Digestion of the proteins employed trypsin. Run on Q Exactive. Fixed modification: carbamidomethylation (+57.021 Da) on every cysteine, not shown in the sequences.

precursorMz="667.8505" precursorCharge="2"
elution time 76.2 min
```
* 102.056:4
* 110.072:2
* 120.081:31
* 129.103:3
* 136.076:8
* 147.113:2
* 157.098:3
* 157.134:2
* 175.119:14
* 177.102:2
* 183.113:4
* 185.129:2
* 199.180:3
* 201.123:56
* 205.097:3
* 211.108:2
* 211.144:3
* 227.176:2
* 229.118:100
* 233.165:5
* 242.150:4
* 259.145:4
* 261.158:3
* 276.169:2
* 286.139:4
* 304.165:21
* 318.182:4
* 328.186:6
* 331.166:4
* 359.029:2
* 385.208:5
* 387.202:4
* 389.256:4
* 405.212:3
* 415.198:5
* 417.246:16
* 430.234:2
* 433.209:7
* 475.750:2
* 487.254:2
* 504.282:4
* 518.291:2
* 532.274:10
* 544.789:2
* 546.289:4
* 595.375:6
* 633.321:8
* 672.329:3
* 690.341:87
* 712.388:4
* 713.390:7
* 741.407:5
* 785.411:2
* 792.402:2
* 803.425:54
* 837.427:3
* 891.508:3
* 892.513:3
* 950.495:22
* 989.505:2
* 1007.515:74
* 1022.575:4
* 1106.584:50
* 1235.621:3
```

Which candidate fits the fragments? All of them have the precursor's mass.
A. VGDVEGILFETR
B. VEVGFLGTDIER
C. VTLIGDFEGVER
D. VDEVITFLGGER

Answer: B

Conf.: almost certain, 99%
What each peak is: 229.12: b2, 690.34: y6, 1007.52: y9, 201.12: a2, 803.43: b8, 1106.58: y10, 120.08: imm. F, 950.50: y8, 304.17: y2, 417.25: y3, 175.12: y1, 532.27: b5, 633.32: y5, 433.21: internal EVGF, 328.19: b3, 385.21: b4, 233.17: internal FL-CO, 102.06: imm. E, 286.14: internal EVG, 504.28: a5, 318.18: internal GFL, 672.33: y6-H2O, 1235.62: y11, 205.10: internal GF, 157.10: internal VG, 261.16: internal FL, 129.10: internal VG-CO, 177.10: internal GF-CO, 211.11: b2-H2O, 989.51: y9-H2O, 475.75: y8++, 544.79: y10-H2O++